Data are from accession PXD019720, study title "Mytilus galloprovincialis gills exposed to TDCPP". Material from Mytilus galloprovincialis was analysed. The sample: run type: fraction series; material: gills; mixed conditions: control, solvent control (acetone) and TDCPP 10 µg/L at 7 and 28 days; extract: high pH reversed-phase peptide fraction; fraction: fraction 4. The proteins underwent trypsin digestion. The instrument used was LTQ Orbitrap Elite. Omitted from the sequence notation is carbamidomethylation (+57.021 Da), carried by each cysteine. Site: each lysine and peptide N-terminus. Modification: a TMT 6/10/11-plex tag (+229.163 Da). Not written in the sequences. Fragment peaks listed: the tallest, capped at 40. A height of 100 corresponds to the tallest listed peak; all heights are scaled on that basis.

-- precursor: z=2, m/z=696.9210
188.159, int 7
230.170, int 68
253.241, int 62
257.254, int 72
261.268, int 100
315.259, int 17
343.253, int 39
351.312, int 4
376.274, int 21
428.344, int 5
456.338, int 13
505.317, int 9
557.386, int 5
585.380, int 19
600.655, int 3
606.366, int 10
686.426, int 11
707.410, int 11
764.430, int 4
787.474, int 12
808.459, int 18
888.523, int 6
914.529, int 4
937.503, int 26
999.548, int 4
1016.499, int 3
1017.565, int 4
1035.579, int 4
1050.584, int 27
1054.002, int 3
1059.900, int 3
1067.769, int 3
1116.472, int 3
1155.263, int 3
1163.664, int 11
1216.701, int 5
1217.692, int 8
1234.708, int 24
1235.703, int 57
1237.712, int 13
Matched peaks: tag ion 230.170; b1 343.253; y7 1050.584; y6 937.503; y1 376.274; b3 585.380; y5 808.459; a1 315.259; b2 456.338; b5 787.474; b4 686.426; y4 707.410; y3 606.366; y2 505.317; b6 888.523; a2 428.344; a3 557.386; b7 1017.565; b7-H2O 999.548
Match: LIETTTEK [very strong]
Modifications: only the fixed ones; Chemical formula: C56[13C]8H111N11[15N]2O20; Theoretical neutral mass: 1391.8277 Da; Cleavages seen: 7 of 7; Source protein: Talin (MGAL_10B081162, A0A8B6F0P5); Measured neutral mass: 1391.827 Da; Stretches of unproven order: none